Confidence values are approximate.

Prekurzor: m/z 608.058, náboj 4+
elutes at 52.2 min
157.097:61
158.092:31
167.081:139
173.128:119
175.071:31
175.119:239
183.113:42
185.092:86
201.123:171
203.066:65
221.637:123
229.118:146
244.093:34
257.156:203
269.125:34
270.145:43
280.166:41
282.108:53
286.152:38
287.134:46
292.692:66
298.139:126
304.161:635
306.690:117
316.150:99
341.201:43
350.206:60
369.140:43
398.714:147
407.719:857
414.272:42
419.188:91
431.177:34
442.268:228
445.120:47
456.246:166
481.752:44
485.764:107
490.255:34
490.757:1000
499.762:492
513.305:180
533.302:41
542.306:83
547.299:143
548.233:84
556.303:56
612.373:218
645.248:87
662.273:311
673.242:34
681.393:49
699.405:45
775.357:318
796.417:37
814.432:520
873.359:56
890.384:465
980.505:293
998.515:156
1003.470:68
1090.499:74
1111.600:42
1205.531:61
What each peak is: 175.119 -> y1, 304.161 -> y2, 419.188 -> y3, 548.233 -> y4, 662.273 -> y5, 775.357 -> y6, 890.384 -> y7, 1003.470 -> y8, 1090.499 -> y9, 1205.531 -> y10, 442.268 -> b1, 221.637 -> b1++, 513.305 -> b2, 257.156 -> b2++, 612.373 -> b3, 306.690 -> b3++, 699.405 -> b4, 350.206 -> b4++, 814.432 -> b5, 407.719 -> b5++, 456.246 -> b6++, 998.515 -> b7, 499.762 -> b7++, 1111.600 -> b8, 556.303 -> b8++, 158.092 -> y1-NH3, 286.152 -> y2-H2O, 287.134 -> y2-NH3, 645.248 -> y5-NH3, 873.359 -> y7-NH3, 681.393 -> b4-H2O, 341.201 -> b4-H2O++, 796.417 -> b5-H2O, 398.714 -> b5-H2O++, 980.505 -> b7-H2O, 490.757 -> b7-H2O++, 547.299 -> b8-H2O++, 414.272 -> a1, 157.097 -> internal PS-CO, 167.081 -> internal PS-H2O, 173.128 -> internal SI-CO, 175.071 -> internal SD-CO, 183.113 -> internal SI-H2O, 185.092 -> internal PS, 201.123 -> internal SI, 203.066 -> internal SD, 229.118 -> internal LD, 244.093 -> internal NE, 298.139 -> internal LDS-H2O, 316.150 -> internal LDS, 431.177 -> internal DSLD
Candidates, best first: {"[iTRAQ8plex]-HAVSDPSILDSLDLNEDER": "secure, 99%"}
Mods: an iTRAQ 8-plex tag on the N-terminus; Theoretical neutral mass: 2428.2025 Da; Explained intensity: 93%; Bond coverage: 18 of 18; Residues the ladder does not order: none

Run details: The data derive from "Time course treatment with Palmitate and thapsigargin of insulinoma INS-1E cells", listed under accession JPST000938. The sample was prepared from Rattus rattus. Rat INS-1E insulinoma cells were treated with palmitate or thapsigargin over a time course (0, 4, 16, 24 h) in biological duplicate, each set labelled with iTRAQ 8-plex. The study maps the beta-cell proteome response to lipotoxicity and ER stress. Conditions of this sample: material: INS-1E insulinoma cells; strain: INS-1E. enzyme=trypsin. Mass spectrometer LTQ Orbitrap Velos, fragmentation HCD.